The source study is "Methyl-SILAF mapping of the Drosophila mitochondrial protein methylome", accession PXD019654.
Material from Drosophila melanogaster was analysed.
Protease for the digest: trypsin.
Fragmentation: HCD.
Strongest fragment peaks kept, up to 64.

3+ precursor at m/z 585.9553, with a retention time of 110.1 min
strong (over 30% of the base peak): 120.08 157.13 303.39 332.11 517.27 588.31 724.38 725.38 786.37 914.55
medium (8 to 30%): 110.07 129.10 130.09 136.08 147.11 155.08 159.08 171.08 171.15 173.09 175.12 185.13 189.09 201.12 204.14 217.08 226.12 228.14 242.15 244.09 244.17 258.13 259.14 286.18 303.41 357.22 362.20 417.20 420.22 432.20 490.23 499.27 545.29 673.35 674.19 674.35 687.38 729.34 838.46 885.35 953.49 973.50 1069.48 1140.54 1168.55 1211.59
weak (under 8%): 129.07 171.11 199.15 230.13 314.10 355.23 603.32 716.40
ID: AINPENGFFGVAPGTSR, carrying a sodium ion in place of a proton (+21.982 Da) at an undetermined site (confidence 40%); something else (confidence 60%)
Assigned peaks: Imm-F 120.08, a2+ 157.13, y1+ 175.12, b2+ 185.13, int APG 226.12, int GVA 228.14, y5++ 259.14, y4+ 420.22, y5-H2O+ 499.27, y5+ 517.27, y6+ 588.31, y7+ 687.38, y14++ 729.34, y15++ 786.37, b10+ 1069.48, a11+ 1140.54, b11+ 1168.55